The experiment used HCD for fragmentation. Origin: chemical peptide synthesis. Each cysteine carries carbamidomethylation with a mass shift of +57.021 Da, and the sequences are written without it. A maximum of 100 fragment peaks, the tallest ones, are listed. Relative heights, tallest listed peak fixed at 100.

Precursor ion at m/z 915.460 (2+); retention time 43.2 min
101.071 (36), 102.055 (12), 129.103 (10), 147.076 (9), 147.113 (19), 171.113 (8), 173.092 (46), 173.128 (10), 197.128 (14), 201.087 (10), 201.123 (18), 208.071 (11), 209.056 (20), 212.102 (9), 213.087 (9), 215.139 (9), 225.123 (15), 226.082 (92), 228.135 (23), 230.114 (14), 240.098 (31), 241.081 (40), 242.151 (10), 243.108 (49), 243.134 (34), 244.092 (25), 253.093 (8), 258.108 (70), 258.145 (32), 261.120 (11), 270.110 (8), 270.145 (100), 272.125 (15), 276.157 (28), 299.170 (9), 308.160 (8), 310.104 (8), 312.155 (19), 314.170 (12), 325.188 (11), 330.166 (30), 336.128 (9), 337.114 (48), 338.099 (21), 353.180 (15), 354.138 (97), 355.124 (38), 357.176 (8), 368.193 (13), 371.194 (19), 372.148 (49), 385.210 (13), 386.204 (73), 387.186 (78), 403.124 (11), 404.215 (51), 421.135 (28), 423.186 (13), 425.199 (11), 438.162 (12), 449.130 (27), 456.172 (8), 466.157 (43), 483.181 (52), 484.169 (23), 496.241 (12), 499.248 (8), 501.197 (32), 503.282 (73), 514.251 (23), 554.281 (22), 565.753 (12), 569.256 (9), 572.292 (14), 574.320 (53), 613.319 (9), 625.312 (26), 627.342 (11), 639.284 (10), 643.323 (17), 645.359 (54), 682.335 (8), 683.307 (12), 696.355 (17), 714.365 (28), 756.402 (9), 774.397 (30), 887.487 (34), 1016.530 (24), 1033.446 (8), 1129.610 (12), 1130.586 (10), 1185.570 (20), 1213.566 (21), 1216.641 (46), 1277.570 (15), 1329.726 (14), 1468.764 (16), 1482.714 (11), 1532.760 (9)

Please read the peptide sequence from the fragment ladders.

With m/z 915.460 and charge 2+, the precursor has a neutral mass of 1828.905 Da.

y fragments, read from the C-terminus, starting with one water and one proton (19.018):
y1 147.113: +128.095 = K
y2 276.157: +129.044 = E
y3 404.215: +128.058 = Q
y4 503.282: +99.067 = V
y5 574.320: +71.038 = A
y6 645.359: +71.039 = A
y7 774.397: +129.038 = E
y8 887.487: +113.090 = L/I
y9 1016.530: +129.043 = E
y10 1129.610: +113.080 = L/I
y11 1216.641: +87.031 = S
y12 1329.726: +113.085 = L/I
From the last y ion to the whole peptide (MH+): 500.19 = a stretch that the mass alone does not identify

b series from the N-terminal end, starting value H+ (1.007):
b2 244.092: +243.085 = maybe D + Q, or E + N, or G + W; order not shown
b3 372.148: +128.056 = Q
b4 501.197: +129.049 = E
b? 1185.570: +684.373 = a stretch that the mass alone does not identify

Sequence with mass gaps: {243.085}QELSLELEAAVQEK. L = Leu or Ile.

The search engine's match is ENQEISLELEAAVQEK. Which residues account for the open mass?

- EN: calculated 243.086, observed 243.085
Peptide mass: 1828.905 Da (calculated).

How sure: almost certain, 99%
Marked peaks: 101.071 [imm Q] | 102.055 [a_1] | 129.103 [y_1-H2O] | 147.113 [y_1] | 171.113 [internal-AV] | 173.092 [internal-EA-CO] | 173.128 [internal-IS-CO] | 201.087 [internal-EA] | 201.123 [internal-IS] | 215.139 [internal-EI-CO] | 225.123 [internal-EI-H2O] | 226.082 [b_2-H2O] | 228.135 [internal-VQ] | 230.114 [internal-QE-CO] | 240.098 [internal-QE-H2O] | 242.151 [internal-AAV] | 243.108 [internal-NQ] | 243.134 [internal-EI] | 244.092 [b_2] | 258.108 [internal-QE] | 258.145 [y_2-H2O] | 272.125 [internal-EAA] | 276.157 [y_2] | 299.170 [internal-AVQ] | 312.155 [internal-EIS-H2O] | 314.170 [internal-LEA] | 330.166 [internal-EIS] | 353.180 [internal-QEI-H2O] | 354.138 [b_3-H2O] | 355.124 [b_3-NH3] | 357.176 [internal-VQE] | 371.194 [internal-QEI] | 372.148 [b_3] | 385.210 [internal-LEAA] | 386.204 [y_3-H2O] | 387.186 [y_3-NH3] | 404.215 [y_3] | 483.181 [b_4-H2O] | 484.169 [b_4-NH3] | 501.197 [b_4] | 503.282 [y_4] | 574.320 [y_5] | 627.342 [y_6-H2O] | 645.359 [y_6] | 683.307 [b_6-H2O] | 756.402 [y_7-H2O] | 774.397 [y_7] | 887.487 [y_8] | 1016.530 [y_9] | 1129.610 [y_10] | 1185.570 [b_10] | 1216.641 [y_11] | 1329.726 [y_12]